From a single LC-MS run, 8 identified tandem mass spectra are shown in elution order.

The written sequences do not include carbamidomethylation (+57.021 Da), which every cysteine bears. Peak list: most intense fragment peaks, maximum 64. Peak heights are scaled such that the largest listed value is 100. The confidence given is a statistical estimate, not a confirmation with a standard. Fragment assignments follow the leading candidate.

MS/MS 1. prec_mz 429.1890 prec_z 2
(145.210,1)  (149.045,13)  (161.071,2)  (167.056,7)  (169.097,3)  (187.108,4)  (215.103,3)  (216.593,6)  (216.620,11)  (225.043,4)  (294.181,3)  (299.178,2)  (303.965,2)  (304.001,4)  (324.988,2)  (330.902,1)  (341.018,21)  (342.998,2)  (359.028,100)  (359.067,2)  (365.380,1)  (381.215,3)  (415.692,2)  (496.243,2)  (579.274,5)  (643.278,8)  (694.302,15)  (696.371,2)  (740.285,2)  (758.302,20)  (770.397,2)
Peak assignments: a2 (187.108) | b2 (215.103) | y2 (294.181) | y3 (381.215) | y4 (496.243) | y5 (643.278) | y6-64 (694.302) | y6-18 (740.285) | y6 (758.302)
Interpretation: VDM[Oxidation]DSFK (0.99)
Modified residues: oxidation on M3; Cleavages seen: 5 of 6; Order taken from the database: F6-K7

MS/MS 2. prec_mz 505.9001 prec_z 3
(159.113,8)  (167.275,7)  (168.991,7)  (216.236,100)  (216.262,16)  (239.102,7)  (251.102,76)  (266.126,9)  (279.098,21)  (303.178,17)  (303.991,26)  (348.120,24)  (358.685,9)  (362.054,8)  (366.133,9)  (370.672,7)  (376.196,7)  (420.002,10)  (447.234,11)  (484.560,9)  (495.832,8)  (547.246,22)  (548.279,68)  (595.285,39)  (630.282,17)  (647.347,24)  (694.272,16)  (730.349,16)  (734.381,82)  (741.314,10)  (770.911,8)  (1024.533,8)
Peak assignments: b2 (266.126) | y3 (303.178) | y5 (547.246) | b5 (595.285) | y6-64 (630.282) | y6 (694.272)
Interpretation: HQSLEVQM[Oxidation]EDGAR (0.90)
Modified residues: oxidation on M8; Cleavages seen: 5 of 12; Order taken from the database: H1-Q2, S3-E5, V6-Q7, E9-D10, G11-R13
Further peaks fit a co-eluting peptide: DYSVTANSR, charge 2, m/z 506.74; its peaks: b2 (279.098) | b3 (366.133) | y3 (376.196) | y4 (447.234) | y5 (548.279) | y6 (647.347) | y7 (734.381)

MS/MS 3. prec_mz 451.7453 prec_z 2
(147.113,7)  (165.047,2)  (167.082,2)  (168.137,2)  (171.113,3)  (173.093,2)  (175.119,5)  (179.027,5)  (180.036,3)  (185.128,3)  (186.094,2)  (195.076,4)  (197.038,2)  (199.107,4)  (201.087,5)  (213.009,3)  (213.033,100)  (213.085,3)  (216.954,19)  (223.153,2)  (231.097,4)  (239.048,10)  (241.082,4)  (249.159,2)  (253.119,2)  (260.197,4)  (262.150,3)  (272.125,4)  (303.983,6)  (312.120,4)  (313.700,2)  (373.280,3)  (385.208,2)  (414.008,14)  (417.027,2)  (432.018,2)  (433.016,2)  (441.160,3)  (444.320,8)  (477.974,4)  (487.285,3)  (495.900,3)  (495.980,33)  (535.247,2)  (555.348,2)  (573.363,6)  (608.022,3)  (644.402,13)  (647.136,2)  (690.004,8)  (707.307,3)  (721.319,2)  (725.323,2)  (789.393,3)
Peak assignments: y1 (147.113) | a2 (231.097) | b2-18 (241.082) | y2 (260.197) | b3-18 (312.120) | y6-18(2+) (313.700) | y3 (373.280) | b4-18 (441.160) | y4 (444.320) | y5-18 (555.348) | y5 (573.363) | y6 (644.402)
Interpretation: EEAEALIK (0.99)
Modified residues: none; Cleavages seen: 6 of 7; Order taken from the database: none

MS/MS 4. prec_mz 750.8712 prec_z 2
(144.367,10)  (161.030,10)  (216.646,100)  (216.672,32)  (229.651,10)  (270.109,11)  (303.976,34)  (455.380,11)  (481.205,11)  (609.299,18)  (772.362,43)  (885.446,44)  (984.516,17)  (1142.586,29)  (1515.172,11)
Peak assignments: b3-18 (270.109) | y5 (609.299) | y6 (772.362) | y7 (885.446) | y8 (984.516) | y10 (1142.586)
Interpretation: EASAGTVIYSYSPR (0.90)
Modified residues: none; Cleavages seen: 5 of 13; Order taken from the database: E1-A4, G5-T6, S10-R14

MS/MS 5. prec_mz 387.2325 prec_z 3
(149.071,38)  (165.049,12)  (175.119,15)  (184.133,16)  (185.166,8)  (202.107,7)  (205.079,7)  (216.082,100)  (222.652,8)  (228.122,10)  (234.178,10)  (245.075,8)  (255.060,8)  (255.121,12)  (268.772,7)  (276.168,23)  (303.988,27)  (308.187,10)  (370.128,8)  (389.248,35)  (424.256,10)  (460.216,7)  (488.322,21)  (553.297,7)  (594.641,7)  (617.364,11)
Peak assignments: y1 (175.119) | b2 (276.168) | y3 (389.248) | y4 (488.322) | y5 (617.364)
Interpretation: FKVPAEVLTR (0.99)
Modified residues: none; Cleavages seen: 5 of 9; Order taken from the database: F1-K2, V3-A5, L8-T9

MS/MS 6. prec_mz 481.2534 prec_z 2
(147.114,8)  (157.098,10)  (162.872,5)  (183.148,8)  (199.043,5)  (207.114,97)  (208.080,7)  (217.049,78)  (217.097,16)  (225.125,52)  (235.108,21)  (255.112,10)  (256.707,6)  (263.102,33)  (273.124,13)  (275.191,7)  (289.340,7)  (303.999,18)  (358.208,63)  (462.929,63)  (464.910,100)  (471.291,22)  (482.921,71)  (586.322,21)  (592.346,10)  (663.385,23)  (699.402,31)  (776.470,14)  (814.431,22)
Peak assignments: y1 (147.114) | a2 (235.108) | b2 (263.102) | y3 (358.208) | y4 (471.291) | y5 (586.322) | y6 (699.402) | y7 (814.431)
Interpretation: FDIDLPNK (0.99)
Modified residues: none; Cleavages seen: 6 of 7; Order taken from the database: P6-N7

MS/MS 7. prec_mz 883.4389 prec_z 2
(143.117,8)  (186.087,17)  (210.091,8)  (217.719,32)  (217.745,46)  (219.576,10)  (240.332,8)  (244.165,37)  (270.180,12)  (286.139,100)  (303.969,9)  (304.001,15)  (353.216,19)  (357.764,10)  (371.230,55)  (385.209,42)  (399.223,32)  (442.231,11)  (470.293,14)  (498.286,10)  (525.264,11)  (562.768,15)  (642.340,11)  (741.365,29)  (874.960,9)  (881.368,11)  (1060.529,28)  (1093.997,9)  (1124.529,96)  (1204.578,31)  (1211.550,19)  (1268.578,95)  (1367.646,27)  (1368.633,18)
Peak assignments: y2 (244.165) | int(GLV) (270.180) | b3 (286.139) | a4 (371.230) | int(DGLV) (385.209) | b4 (399.223) | a5 (470.293) | b5 (498.286) | y10(2+) (562.768) | b7 (642.340) | y10-64 (1060.529) | y10 (1124.529) | y12-64 (1204.578) | y11 (1211.550) | y12 (1268.578) | y13 (1367.646)
Interpretation: LDGLVGSPSGYM[Oxidation]ESLPK (0.90)
Modified residues: oxidation on M12; Cleavages seen: 6 of 16; Order taken from the database: L1-G3, P8-L15, P16-K17

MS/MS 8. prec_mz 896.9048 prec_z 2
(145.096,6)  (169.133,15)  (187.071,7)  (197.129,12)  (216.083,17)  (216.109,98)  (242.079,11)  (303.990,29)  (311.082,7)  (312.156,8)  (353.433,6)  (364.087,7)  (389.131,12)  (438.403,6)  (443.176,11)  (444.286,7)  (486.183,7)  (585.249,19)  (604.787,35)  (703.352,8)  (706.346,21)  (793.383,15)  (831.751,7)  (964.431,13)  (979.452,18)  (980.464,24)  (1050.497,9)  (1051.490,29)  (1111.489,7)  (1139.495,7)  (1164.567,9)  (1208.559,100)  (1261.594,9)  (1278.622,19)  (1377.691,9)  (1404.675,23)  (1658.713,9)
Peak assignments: b3-18 (242.079) | b4 (389.131) | b5 (486.183) | b6 (585.249) | y10(2+) (604.787) | y6 (706.346) | y8 (964.431) | y9 (1111.489) | y10 (1208.559) | y12 (1404.675)
Interpretation: DSGEPVPFEEPAESFR (0.90)
Modified residues: none; Cleavages seen: 6 of 15; Order taken from the database: D1-E4, P11-R16

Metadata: Sampled organism(s): Danio rerio. The sample: material: photoreceptor outer segments (retina); genotype: wild type sibling; time: adult, 5 months; extract: sucrose gradient enriched outer segments. Digest: trypsin. How were the spectra acquired? On Q Exactive HF, using HCD.